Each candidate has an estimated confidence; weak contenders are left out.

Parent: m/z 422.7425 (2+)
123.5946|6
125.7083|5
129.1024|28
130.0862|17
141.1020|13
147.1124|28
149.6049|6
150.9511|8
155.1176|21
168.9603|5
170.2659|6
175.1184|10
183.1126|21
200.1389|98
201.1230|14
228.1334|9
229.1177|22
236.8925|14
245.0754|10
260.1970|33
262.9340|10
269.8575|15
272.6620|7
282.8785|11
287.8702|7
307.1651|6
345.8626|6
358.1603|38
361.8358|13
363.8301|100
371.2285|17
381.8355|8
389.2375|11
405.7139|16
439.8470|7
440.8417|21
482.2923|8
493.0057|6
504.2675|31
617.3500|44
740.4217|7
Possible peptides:
* NILDELK: 70%
* NILDEIK: 30%
Precursor neutral mass: 843.470 Da
Ions assigned, taking the likeliest candidate: 129.10: y1-H2O, 130.09: y1-NH3, 147.11: y1, 200.14: a2, 228.13: b2, 260.20: y2, 358.16: int LDE, 371.23: y3-H2O, 389.24: y3, 504.27: y4, 617.35: y5

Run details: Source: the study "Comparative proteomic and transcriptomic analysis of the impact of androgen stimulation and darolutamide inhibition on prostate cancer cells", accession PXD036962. Sample species: Homo sapiens. Protease used: trypsin. Data were collected with HCD fragmentation on Q Exactive Plus.